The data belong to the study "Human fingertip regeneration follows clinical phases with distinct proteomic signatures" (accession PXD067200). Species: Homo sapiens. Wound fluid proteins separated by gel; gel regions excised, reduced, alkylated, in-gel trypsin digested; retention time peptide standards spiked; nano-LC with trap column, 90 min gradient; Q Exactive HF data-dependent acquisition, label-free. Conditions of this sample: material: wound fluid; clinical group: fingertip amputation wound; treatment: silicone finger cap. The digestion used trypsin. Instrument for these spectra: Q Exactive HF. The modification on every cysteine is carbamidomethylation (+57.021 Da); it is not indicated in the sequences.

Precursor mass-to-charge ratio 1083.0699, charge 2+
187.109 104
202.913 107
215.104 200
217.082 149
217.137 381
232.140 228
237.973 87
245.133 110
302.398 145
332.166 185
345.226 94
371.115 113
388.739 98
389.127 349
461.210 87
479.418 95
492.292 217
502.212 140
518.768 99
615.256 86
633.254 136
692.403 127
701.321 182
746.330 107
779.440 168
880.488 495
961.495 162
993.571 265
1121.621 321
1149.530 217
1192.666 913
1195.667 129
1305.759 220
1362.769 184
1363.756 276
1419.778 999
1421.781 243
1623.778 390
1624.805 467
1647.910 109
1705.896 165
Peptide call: MISEGDIGGIAQITSSLFLGR
Probability: 99%
Modified residues: none | Molecular formula: C94H157N25O31S | Calculated monoisotopic mass: 2164.1198 Da | Precursor mass error: +2.5 ppm | Explained intensity: 63% | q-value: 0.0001 | From protein: Dual specificity protein phosphatase 14 (DUSP14, O95147) | Organism: Homo sapiens | Observed mass: 2164.125 Da | Order taken from the database: M1-I2, S16-L17, G20-R21
Labelled peaks: 217.082 [int. SE] | 217.137 [a2] | 232.140 [y2] | 245.133 [b2] | 332.166 [b3] | 345.226 [y3] | 389.127 [int. SEGD] | 461.210 [b4] | 492.292 [y4] | 615.256 [b6-H2O] | 633.254 [b6] | 692.403 [y6] | 746.330 [b7] | 779.440 [y7] | 880.488 [y8] | 993.571 [y9] | 1121.621 [y10] | 1192.666 [y11] | 1305.759 [y12] | 1362.769 [y13] | 1419.778 [y14] | 1647.910 [y16]